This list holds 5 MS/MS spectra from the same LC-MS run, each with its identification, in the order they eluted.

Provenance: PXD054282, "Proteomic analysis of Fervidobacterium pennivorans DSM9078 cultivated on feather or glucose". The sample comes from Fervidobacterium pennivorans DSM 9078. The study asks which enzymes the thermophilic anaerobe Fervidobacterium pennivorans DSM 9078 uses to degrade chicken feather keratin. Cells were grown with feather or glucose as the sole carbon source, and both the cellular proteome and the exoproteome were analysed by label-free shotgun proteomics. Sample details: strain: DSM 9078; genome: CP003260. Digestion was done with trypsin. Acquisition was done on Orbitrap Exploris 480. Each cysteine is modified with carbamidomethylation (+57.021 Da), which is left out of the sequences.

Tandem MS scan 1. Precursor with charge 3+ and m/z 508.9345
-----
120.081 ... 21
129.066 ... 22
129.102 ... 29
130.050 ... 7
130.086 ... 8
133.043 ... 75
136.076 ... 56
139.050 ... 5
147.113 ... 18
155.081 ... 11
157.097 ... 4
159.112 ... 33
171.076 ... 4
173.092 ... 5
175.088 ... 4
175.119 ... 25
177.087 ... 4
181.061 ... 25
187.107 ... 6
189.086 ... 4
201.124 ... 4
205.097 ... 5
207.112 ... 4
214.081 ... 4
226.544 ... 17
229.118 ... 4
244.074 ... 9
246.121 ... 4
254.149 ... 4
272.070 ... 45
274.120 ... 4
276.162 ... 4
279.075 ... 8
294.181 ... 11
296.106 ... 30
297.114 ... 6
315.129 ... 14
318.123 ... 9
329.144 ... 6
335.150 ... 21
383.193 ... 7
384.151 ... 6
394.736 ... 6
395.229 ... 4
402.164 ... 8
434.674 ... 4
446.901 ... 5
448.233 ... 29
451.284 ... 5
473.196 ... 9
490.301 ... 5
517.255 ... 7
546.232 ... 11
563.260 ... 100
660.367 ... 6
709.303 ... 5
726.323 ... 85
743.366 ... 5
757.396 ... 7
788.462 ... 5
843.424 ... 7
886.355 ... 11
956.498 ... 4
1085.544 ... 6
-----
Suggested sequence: SVPGVELTSEHLEK
Posterior probability: 90%
Fragment matches:
-----
120.081 ... 21 = unknown
129.066 ... 22 = unknown
129.102 ... 29 = y1-H2O
130.050 ... 7 = unknown
130.086 ... 8 = y1-NH3
133.043 ... 75 = unknown
136.076 ... 56 = unknown
139.050 ... 5 = unknown
147.113 ... 18 = y1
155.081 ... 11 = unknown
157.097 ... 4 = unknown
159.112 ... 33 = a2
171.076 ... 4 = unknown
173.092 ... 5 = unknown
175.088 ... 4 = unknown
175.119 ... 25 = unknown
177.087 ... 4 = unknown
181.061 ... 25 = unknown
187.107 ... 6 = b2
189.086 ... 4 = unknown
201.124 ... 4 = unknown
205.097 ... 5 = unknown
207.112 ... 4 = unknown
214.081 ... 4 = unknown
226.544 ... 17 = unknown
229.118 ... 4 = unknown
244.074 ... 9 = unknown
246.121 ... 4 = unknown
254.149 ... 4 = unknown
272.070 ... 45 = unknown
274.120 ... 4 = unknown
276.162 ... 4 = unknown
279.075 ... 8 = unknown
294.181 ... 11 = unknown
296.106 ... 30 = unknown
297.114 ... 6 = unknown
315.129 ... 14 = unknown
318.123 ... 9 = unknown
329.144 ... 6 = unknown
335.150 ... 21 = unknown
383.193 ... 7 = unknown
384.151 ... 6 = unknown
394.736 ... 6 = unknown
395.229 ... 4 = unknown
402.164 ... 8 = unknown
434.674 ... 4 = unknown
446.901 ... 5 = y12+++
448.233 ... 29 = unknown
451.284 ... 5 = unknown
473.196 ... 9 = unknown
490.301 ... 5 = unknown
517.255 ... 7 = unknown
546.232 ... 11 = unknown
563.260 ... 100 = unknown
660.367 ... 6 = unknown
709.303 ... 5 = unknown
726.323 ... 85 = unknown
743.366 ... 5 = unknown
757.396 ... 7 = unknown
788.462 ... 5 = unknown
843.424 ... 7 = y7
886.355 ... 11 = unknown
956.498 ... 4 = y8
1085.544 ... 6 = y9
-----

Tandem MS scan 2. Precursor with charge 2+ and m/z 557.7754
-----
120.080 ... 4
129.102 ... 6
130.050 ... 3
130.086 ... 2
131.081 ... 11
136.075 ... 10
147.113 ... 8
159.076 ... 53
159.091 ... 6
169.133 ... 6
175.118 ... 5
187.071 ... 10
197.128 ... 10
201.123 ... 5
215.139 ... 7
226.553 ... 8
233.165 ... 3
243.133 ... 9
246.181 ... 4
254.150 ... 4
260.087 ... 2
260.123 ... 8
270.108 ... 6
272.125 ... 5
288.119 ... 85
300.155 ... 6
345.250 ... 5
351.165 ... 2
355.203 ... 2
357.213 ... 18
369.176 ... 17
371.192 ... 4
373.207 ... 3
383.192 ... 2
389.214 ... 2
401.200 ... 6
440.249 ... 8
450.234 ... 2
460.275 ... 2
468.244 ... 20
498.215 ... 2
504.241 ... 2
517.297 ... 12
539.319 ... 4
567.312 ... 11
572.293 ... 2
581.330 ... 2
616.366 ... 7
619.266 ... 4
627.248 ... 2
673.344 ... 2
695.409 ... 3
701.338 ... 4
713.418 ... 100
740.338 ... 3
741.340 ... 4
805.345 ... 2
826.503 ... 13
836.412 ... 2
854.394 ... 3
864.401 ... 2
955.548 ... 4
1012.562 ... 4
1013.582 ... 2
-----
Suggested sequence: LFFEQSESK
Posterior probability: 85%
Fragment matches:
-----
120.080 ... 4 = imm. F
129.102 ... 6 = y1-H2O
130.050 ... 3 = unknown
130.086 ... 2 = y1-NH3
131.081 ... 11 = unknown
136.075 ... 10 = unknown
147.113 ... 8 = y1
159.076 ... 53 = unknown
159.091 ... 6 = unknown
169.133 ... 6 = unknown
175.118 ... 5 = unknown
187.071 ... 10 = unknown
197.128 ... 10 = unknown
201.123 ... 5 = unknown
215.139 ... 7 = unknown
226.553 ... 8 = unknown
233.165 ... 3 = a2
243.133 ... 9 = unknown
246.181 ... 4 = unknown
254.150 ... 4 = unknown
260.087 ... 2 = unknown
260.123 ... 8 = unknown
270.108 ... 6 = unknown
272.125 ... 5 = unknown
288.119 ... 85 = unknown
300.155 ... 6 = unknown
345.250 ... 5 = unknown
351.165 ... 2 = unknown
355.203 ... 2 = unknown
357.213 ... 18 = unknown
369.176 ... 17 = unknown
371.192 ... 4 = unknown
373.207 ... 3 = unknown
383.192 ... 2 = unknown
389.214 ... 2 = unknown
401.200 ... 6 = unknown
440.249 ... 8 = unknown
450.234 ... 2 = unknown
460.275 ... 2 = unknown
468.244 ... 20 = unknown
498.215 ... 2 = unknown
504.241 ... 2 = unknown
517.297 ... 12 = unknown
539.319 ... 4 = unknown
567.312 ... 11 = unknown
572.293 ... 2 = unknown
581.330 ... 2 = unknown
616.366 ... 7 = unknown
619.266 ... 4 = unknown
627.248 ... 2 = unknown
673.344 ... 2 = unknown
695.409 ... 3 = unknown
701.338 ... 4 = unknown
713.418 ... 100 = unknown
740.338 ... 3 = unknown
741.340 ... 4 = unknown
805.345 ... 2 = unknown
826.503 ... 13 = unknown
836.412 ... 2 = unknown
854.394 ... 3 = y7
864.401 ... 2 = unknown
955.548 ... 4 = unknown
1012.562 ... 4 = unknown
1013.582 ... 2 = unknown
-----
Probably mixed in: TGELPVGDVVK/2 at m/z 557.31, with b2 159.08, y2 246.18, b3 288.12, y3 345.25, b4 401.20, y4 460.28, y5 517.30, y6 616.37, y7 713.42, y8 826.50, y9 955.55, y10 1012.56

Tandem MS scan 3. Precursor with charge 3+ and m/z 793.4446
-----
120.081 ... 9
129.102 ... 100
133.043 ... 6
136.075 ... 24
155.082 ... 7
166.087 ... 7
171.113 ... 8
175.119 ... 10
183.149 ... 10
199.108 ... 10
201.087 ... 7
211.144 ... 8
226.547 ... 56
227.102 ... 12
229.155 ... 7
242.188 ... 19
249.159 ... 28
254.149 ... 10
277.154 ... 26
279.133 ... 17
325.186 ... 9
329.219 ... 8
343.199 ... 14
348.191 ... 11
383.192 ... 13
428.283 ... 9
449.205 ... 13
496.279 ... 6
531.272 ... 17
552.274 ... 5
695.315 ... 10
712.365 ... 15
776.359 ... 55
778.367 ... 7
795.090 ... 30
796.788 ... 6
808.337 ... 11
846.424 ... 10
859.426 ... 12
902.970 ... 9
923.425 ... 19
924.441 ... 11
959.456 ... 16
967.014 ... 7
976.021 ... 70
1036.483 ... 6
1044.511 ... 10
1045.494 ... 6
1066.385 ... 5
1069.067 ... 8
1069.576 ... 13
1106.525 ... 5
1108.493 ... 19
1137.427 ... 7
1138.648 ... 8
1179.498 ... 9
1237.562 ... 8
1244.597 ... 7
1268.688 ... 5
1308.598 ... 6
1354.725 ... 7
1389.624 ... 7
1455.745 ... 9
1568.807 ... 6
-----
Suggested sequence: LKSVPGVELTSEHLEKEELLK
Posterior probability: 90%
Fragment matches:
-----
120.081 ... 9 = unknown
129.102 ... 100 = y1-H2O
133.043 ... 6 = unknown
136.075 ... 24 = unknown
155.082 ... 7 = unknown
166.087 ... 7 = unknown
171.113 ... 8 = unknown
175.119 ... 10 = unknown
183.149 ... 10 = unknown
199.108 ... 10 = unknown
201.087 ... 7 = unknown
211.144 ... 8 = unknown
226.547 ... 56 = unknown
227.102 ... 12 = unknown
229.155 ... 7 = unknown
242.188 ... 19 = b2
249.159 ... 28 = unknown
254.149 ... 10 = unknown
277.154 ... 26 = unknown
279.133 ... 17 = unknown
325.186 ... 9 = unknown
329.219 ... 8 = b3
343.199 ... 14 = unknown
348.191 ... 11 = unknown
383.192 ... 13 = unknown
428.283 ... 9 = b4
449.205 ... 13 = unknown
496.279 ... 6 = unknown
531.272 ... 17 = unknown
552.274 ... 5 = unknown
695.315 ... 10 = unknown
712.365 ... 15 = unknown
776.359 ... 55 = unknown
778.367 ... 7 = unknown
795.090 ... 30 = unknown
796.788 ... 6 = unknown
808.337 ... 11 = unknown
846.424 ... 10 = unknown
859.426 ... 12 = unknown
902.970 ... 9 = unknown
923.425 ... 19 = unknown
924.441 ... 11 = unknown
959.456 ... 16 = unknown
967.014 ... 7 = y17-H2O++
976.021 ... 70 = y17++
1036.483 ... 6 = unknown
1044.511 ... 10 = unknown
1045.494 ... 6 = unknown
1066.385 ... 5 = unknown
1069.067 ... 8 = y19++
1069.576 ... 13 = y19++ isotope
1106.525 ... 5 = unknown
1108.493 ... 19 = unknown
1137.427 ... 7 = unknown
1138.648 ... 8 = y9
1179.498 ... 9 = unknown
1237.562 ... 8 = unknown
1244.597 ... 7 = unknown
1268.688 ... 5 = unknown
1308.598 ... 6 = unknown
1354.725 ... 7 = y11
1389.624 ... 7 = unknown
1455.745 ... 9 = y12
1568.807 ... 6 = unknown
-----

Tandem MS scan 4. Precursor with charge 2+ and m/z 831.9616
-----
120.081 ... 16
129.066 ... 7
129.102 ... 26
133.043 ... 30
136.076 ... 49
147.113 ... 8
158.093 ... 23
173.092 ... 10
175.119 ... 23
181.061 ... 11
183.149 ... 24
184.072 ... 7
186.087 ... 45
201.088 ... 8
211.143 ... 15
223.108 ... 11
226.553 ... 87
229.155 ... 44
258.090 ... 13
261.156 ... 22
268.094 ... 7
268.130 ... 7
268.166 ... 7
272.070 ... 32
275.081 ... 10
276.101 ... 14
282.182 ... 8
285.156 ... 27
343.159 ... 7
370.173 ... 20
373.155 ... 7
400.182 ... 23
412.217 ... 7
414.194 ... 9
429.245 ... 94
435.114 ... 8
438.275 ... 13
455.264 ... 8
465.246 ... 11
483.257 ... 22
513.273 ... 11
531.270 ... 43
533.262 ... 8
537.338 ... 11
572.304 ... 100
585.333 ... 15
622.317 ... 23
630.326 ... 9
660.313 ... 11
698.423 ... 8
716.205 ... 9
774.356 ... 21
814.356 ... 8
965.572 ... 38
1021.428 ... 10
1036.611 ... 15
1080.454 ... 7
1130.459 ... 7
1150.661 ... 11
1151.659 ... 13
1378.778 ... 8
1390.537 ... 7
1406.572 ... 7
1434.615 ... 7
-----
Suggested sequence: NAVDLNAPAVIGVPANK
Posterior probability: 99%
Fragment matches:
-----
120.081 ... 16 = unknown
129.066 ... 7 = unknown
129.102 ... 26 = y1-H2O
133.043 ... 30 = unknown
136.076 ... 49 = unknown
147.113 ... 8 = y1
158.093 ... 23 = a2
173.092 ... 10 = unknown
175.119 ... 23 = unknown
181.061 ... 11 = unknown
183.149 ... 24 = unknown
184.072 ... 7 = unknown
186.087 ... 45 = b2
201.088 ... 8 = unknown
211.143 ... 15 = unknown
223.108 ... 11 = unknown
226.553 ... 87 = unknown
229.155 ... 44 = unknown
258.090 ... 13 = unknown
261.156 ... 22 = y2
268.094 ... 7 = unknown
268.130 ... 7 = b3-NH3
268.166 ... 7 = int PAV
272.070 ... 32 = unknown
275.081 ... 10 = unknown
276.101 ... 14 = unknown
282.182 ... 8 = unknown
285.156 ... 27 = b3
343.159 ... 7 = int DLN
370.173 ... 20 = unknown
373.155 ... 7 = unknown
400.182 ... 23 = b4
412.217 ... 7 = y4-NH3
414.194 ... 9 = unknown
429.245 ... 94 = y4
435.114 ... 8 = unknown
438.275 ... 13 = unknown
455.264 ... 8 = unknown
465.246 ... 11 = unknown
483.257 ... 22 = unknown
513.273 ... 11 = b5
531.270 ... 43 = unknown
533.262 ... 8 = unknown
537.338 ... 11 = int PAVIGV
572.304 ... 100 = unknown
585.333 ... 15 = y6
622.317 ... 23 = unknown
630.326 ... 9 = unknown
660.313 ... 11 = unknown
698.423 ... 8 = y7
716.205 ... 9 = unknown
774.356 ... 21 = unknown
814.356 ... 8 = unknown
965.572 ... 38 = y10
1021.428 ... 10 = unknown
1036.611 ... 15 = y11
1080.454 ... 7 = unknown
1130.459 ... 7 = unknown
1150.661 ... 11 = y12
1151.659 ... 13 = y12 isotope
1378.778 ... 8 = y14
1390.537 ... 7 = unknown
1406.572 ... 7 = unknown
1434.615 ... 7 = unknown
-----

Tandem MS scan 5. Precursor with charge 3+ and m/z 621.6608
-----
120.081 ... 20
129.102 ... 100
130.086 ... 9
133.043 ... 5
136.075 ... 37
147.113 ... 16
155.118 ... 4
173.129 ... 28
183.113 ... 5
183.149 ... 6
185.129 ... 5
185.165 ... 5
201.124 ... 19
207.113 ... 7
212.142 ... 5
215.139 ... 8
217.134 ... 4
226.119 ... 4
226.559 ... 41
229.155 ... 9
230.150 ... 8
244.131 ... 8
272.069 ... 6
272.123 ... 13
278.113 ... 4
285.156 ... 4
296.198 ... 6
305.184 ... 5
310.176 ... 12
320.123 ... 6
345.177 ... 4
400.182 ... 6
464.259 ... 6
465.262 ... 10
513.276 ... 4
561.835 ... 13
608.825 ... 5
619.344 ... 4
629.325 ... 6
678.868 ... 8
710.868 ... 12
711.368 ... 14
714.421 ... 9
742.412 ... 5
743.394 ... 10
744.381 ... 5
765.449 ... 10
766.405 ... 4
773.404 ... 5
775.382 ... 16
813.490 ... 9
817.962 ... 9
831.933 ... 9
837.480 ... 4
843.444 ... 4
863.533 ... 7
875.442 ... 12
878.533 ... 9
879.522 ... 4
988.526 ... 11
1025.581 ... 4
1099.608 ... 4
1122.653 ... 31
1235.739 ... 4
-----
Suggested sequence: LSIEGFDLSKIM[Oxidation]AHASK
Posterior probability: 99%
Fragment matches:
-----
120.081 ... 20 = imm. F
129.102 ... 100 = y1-H2O
130.086 ... 9 = y1-NH3
133.043 ... 5 = unknown
136.075 ... 37 = unknown
147.113 ... 16 = y1
155.118 ... 4 = unknown
173.129 ... 28 = a2
183.113 ... 5 = b2-H2O
183.149 ... 6 = unknown
185.129 ... 5 = unknown
185.165 ... 5 = unknown
201.124 ... 19 = b2
207.113 ... 7 = unknown
212.142 ... 5 = unknown
215.139 ... 8 = unknown
217.134 ... 4 = unknown
226.119 ... 4 = unknown
226.559 ... 41 = unknown
229.155 ... 9 = unknown
230.150 ... 8 = unknown
244.131 ... 8 = unknown
272.069 ... 6 = unknown
272.123 ... 13 = unknown
278.113 ... 4 = unknown
285.156 ... 4 = unknown
296.198 ... 6 = b3-H2O
305.184 ... 5 = y3
310.176 ... 12 = unknown
320.123 ... 6 = int GFD
345.177 ... 4 = unknown
400.182 ... 6 = unknown
464.259 ... 6 = unknown
465.262 ... 10 = unknown
513.276 ... 4 = y5
561.835 ... 13 = unknown
608.825 ... 5 = y11++
619.344 ... 4 = unknown
629.325 ... 6 = b6-H2O
678.868 ... 8 = y13-CH4SO++
710.868 ... 12 = y13++
711.368 ... 14 = b13++
714.421 ... 9 = unknown
742.412 ... 5 = unknown
743.394 ... 10 = y14-CH4SO++
744.381 ... 5 = unknown
765.449 ... 10 = unknown
766.405 ... 4 = unknown
773.404 ... 5 = y7
775.382 ... 16 = y14++
813.490 ... 9 = unknown
817.962 ... 9 = unknown
831.933 ... 9 = y15++
837.480 ... 4 = unknown
843.444 ... 4 = unknown
863.533 ... 7 = unknown
875.442 ... 12 = b8
878.533 ... 9 = unknown
879.522 ... 4 = unknown
988.526 ... 11 = y9
1025.581 ... 4 = unknown
1099.608 ... 4 = unknown
1122.653 ... 31 = unknown
1235.739 ... 4 = unknown
-----
Probably mixed in: TKDGVQLPFLKEVVYK/3 at m/z 622.02, with b2 230.15, y2 310.18, b3 345.18, b7 742.41, y6 765.45, y7 878.53, y9 1122.65, y10 1235.74